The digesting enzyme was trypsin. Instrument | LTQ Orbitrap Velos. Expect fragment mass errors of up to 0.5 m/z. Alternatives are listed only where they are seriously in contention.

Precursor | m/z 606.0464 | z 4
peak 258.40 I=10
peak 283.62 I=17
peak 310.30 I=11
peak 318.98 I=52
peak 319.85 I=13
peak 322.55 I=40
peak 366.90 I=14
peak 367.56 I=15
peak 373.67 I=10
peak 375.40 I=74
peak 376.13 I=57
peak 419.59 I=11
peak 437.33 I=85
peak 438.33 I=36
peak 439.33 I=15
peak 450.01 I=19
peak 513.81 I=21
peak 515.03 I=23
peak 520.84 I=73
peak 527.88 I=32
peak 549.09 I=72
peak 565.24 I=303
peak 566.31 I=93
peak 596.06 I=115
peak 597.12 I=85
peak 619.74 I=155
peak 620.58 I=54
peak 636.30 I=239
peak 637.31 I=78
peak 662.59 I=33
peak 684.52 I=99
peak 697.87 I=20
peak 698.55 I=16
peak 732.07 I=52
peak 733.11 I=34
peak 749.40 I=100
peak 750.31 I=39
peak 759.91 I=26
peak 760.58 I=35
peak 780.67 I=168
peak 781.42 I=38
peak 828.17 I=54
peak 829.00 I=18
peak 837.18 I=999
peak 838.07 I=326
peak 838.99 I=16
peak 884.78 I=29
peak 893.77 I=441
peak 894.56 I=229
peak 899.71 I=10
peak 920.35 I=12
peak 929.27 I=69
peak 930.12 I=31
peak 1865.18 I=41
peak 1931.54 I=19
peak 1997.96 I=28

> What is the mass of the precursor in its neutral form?
2420.156 Da. Working: subtract the proton mass 1.00728 from the m/z, then multiply by 4.

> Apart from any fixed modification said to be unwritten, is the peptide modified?
Yes. Present: oxidation on M22.

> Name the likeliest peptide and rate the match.
SGSVIHGMEGVVGHDPILAQDM(ox)R (99%)

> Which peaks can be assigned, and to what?
318.98: y(5)^2+
375.40: y(6)^2+
437.33: y(3)
520.84: b(16)^3+
527.88: b(11)^2+
565.24: y(4)
566.31: y(4) isotope
596.06: b(18)^3+
619.74: b(19)^3+
636.30: y(5)
637.31: y(5) isotope
662.59: b(20)^3+
684.52: y(12)^2+
732.07: b(15)^2+
749.40: y(6)
750.31: y(6) isotope
759.91: y(21)^3+
780.67: b(16)^2+
828.17: b(17)-H2O^2+
837.18: b(17)^2+
893.77: b(18)^2+
929.27: b(19)^2+

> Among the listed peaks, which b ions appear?
b11, b15, b16, b17, b18, b19 and b20.